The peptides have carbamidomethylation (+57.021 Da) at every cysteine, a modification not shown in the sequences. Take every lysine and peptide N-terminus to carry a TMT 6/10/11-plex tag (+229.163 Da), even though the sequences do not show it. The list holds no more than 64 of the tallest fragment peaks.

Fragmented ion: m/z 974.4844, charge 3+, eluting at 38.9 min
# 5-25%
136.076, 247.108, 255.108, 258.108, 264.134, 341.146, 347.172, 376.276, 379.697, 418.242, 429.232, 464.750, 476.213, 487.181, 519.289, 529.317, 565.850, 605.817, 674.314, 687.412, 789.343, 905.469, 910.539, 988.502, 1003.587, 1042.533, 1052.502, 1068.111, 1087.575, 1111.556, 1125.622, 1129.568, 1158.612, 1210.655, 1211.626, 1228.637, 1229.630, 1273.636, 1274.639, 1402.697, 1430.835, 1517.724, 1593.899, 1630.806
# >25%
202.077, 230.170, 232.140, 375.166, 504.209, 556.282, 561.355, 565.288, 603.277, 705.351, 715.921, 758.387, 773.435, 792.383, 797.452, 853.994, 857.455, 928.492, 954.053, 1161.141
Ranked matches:
#1 AEVNDVANSVLDGADAVM(ox)LSGETSVGR (confidence 99%)
Elemental formula: C117[13C]4H202N33[15N]O47S
Precursor error: +0.9 ppm
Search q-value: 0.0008
Measured neutral mass: 2920.431 Da
Annotation:
mz,ion
230.17,whole tag
232.14,y2
258.11,int ADA
418.24,y4
519.29,y5
529.32,b3
705.35,y7
758.39,b5
792.38,y8
857.46,b6
905.47,y9
928.49,b7
988.50,y10-CH4SO
1042.53,b8
1052.50,y10
1087.58,y11-CH4SO
1111.56,b9-H2O
1129.57,b9
1158.61,y12-CH4SO
1228.64,b10
1229.63,b10 M+1
1273.64,y13-CH4SO
1274.64,y13-CH4SO M+1

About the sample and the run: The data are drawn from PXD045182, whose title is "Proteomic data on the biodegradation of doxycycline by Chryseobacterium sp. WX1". Sample from Chryseobacterium sp. P567. Recorded for this sample: strain: WX1; material: cells; time: 24 h; medium: doxycycline degradation medium. Proteins were cut into peptides with trypsin. Fragment spectra were generated by HCD and measured on Orbitrap Exploris 480.